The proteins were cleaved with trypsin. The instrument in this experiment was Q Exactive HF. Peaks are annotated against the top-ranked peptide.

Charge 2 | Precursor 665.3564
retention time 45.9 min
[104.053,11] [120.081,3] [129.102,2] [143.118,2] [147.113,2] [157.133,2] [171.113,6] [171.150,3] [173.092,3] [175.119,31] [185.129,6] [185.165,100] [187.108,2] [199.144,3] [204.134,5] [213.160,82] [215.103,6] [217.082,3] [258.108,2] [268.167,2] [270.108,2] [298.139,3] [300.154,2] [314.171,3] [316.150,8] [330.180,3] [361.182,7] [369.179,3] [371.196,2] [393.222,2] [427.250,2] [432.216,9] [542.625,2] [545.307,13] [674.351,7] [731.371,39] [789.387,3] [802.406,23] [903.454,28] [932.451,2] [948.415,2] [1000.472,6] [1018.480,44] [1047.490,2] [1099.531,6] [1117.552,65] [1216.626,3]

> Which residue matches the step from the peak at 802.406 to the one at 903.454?
The spacing comes out at 101.048. That corresponds to threonine (T), residue mass 101.048.

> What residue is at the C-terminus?
R, arginine.

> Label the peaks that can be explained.
y1 +R (175.119); y3 +AD (361.182); y4 +A (432.216); y5 +L (545.307); y6 +E (674.351); y7 +G (731.371); y8 +A (802.406); y9 +T (903.454); y10 +D (1018.480); y11 +V (1117.552); y12 +V (1216.626); b2 +IV (213.160); b4 +VD (427.250); y10-H2O (1000.472); y11-H2O (1099.531); a2 (185.165); internal LA-CO (157.133); internal VV-CO (171.150); internal TA (173.092); internal LA (185.129); internal VD-CO (187.108); internal VV (199.144); internal VD (215.103); internal DT (217.082); internal AGE (258.108); internal VDT-H2O (298.139); internal GEL (300.154); internal VVD (314.171); internal VDT (316.150); internal AGEL (371.196)

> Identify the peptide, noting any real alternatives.
1. IVVDTAGELAADR (confidence 99%)

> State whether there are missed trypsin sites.
Zero.